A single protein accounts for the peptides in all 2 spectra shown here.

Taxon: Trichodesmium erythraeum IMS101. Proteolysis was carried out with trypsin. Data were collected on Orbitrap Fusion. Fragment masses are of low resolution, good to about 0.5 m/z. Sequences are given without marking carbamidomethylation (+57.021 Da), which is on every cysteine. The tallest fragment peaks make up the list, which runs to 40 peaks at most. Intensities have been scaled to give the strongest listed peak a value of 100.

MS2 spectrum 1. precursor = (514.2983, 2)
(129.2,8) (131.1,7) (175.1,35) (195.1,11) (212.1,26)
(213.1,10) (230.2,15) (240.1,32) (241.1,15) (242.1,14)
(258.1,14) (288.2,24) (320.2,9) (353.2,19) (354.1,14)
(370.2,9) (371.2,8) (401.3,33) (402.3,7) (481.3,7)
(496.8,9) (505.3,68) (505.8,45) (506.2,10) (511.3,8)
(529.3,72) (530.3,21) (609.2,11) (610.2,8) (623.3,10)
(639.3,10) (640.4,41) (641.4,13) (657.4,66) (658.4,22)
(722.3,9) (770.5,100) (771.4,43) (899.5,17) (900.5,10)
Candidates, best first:
1. QELQQLLR: 99%
Peak annotations:
y1: 175.1
a2: 230.2
b2-H2O: 240.1
b2: 258.1
y2: 288.2
b3-H2O: 353.2
b3: 371.2
y3: 401.3
y3 M+1: 402.3
b4-H2O: 481.3
precursor-H2O^2: 505.3
y4-H2O: 511.3
y4: 529.3
y4 M+1: 530.3
b5-H2O: 609.2
y5-NH3: 640.4
y5-NH3 M+1: 641.4
y5: 657.4
y5 M+1: 658.4
b6-H2O: 722.3
y6: 770.5
y6 M+1: 771.4
y7: 899.5
y7 M+1: 900.5

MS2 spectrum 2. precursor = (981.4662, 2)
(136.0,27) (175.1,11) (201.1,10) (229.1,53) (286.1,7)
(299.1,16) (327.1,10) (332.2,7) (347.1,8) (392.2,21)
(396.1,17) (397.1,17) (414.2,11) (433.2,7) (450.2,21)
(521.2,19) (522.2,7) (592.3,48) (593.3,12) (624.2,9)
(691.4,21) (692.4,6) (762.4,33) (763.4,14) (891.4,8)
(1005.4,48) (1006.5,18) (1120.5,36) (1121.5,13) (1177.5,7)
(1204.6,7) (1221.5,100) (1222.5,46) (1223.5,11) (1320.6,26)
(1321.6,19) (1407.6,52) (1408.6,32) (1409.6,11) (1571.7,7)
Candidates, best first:
1. VEYYSVTDNEAVAAFQR: 99%
Peak annotations:
imm Y: 136.0
y1: 175.1
a2: 201.1
b2: 229.1
y2-NH3: 286.1
b3: 392.2
y3-NH3: 433.2
y3: 450.2
y4: 521.2
y4 M+1: 522.2
y5: 592.3
y5 M+1: 593.3
b5-H2O: 624.2
y6: 691.4
y6 M+1: 692.4
y7: 762.4
y7 M+1: 763.4
y8: 891.4
y9: 1005.4
y9 M+1: 1006.5
y10: 1120.5
y10 M+1: 1121.5
y11-NH3: 1204.6
y11: 1221.5
y11 M+1: 1222.5
y12: 1320.6
y12 M+1: 1321.6
y13: 1407.6
y13 M+1: 1408.6

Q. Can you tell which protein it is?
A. Tryptophan synthase beta chain (trpB, Q118P8).

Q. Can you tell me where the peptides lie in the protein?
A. QELQQLLR (54-61), VEYYSVTDNEAVAAFQR (339-355).

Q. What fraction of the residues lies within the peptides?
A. The peptides include 25 of the 409 residues of the protein (6%).